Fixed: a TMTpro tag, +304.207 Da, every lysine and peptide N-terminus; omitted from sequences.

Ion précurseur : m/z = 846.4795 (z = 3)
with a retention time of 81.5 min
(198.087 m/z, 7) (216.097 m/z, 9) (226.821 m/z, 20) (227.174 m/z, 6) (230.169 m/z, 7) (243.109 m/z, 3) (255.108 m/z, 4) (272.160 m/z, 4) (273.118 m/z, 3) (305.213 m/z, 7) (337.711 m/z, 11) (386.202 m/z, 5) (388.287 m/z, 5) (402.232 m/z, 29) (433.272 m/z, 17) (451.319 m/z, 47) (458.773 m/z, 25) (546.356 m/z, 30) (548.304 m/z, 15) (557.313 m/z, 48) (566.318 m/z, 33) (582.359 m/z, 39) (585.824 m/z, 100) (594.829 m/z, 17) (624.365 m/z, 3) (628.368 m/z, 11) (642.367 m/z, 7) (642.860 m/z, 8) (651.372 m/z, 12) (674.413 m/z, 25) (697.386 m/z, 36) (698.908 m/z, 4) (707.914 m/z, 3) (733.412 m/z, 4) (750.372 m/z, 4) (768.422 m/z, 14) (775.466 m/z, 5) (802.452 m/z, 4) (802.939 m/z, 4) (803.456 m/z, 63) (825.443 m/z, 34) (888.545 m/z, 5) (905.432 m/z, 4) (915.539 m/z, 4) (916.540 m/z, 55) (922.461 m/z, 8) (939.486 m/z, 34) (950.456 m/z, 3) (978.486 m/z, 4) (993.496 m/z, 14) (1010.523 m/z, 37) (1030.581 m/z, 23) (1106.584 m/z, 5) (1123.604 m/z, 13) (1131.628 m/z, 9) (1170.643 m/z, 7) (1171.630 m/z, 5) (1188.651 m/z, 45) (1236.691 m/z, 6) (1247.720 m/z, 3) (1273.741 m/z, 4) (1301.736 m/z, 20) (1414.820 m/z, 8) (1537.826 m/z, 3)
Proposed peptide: QIQEINTGILIANGADMK [firm, 99%]
PTMs: only the fixed ones; Precursor error: -0.5 ppm; Explained intensity: 63%
Matched peaks: y1 +K at 451.319 | y2 +M at 582.359 | y3 +D at 697.386 | y4 +A at 768.422 | y5 +G at 825.443 | y6 +N at 939.486 | y7 +A at 1010.523 | y8 +I at 1123.604 | y9 +L at 1236.691 | b1 +Q at 433.272 | b2 +I at 546.356 | b3 +Q at 674.413 | b4 +E at 803.456 | b5 +I at 916.540 | b6 +N at 1030.581 | b7 +T at 1131.628 | b8 +G at 1188.651 | b9 +I at 1301.736 | b10 +L at 1414.820 | y6-NH3 at 922.461 | y7-NH3 at 993.496 | y8-NH3 at 1106.584 | y13-NH3 2+ at 802.939 | b8-H2O at 1170.643 | b8-NH3 at 1171.630 | a4 at 775.466 | a5 at 888.545 | a9 at 1273.741 | internal NT-H2O at 198.087 | internal NT at 216.097 | internal IL at 227.174 | internal ANG at 243.109 | internal NTG-H2O at 255.108 | internal TGI at 272.160 | internal NTG at 273.118 | internal INTG at 386.202 | whole tag at 305.213

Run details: Cleaved with trypsin. The measurements were made on Orbitrap Fusion Lumos.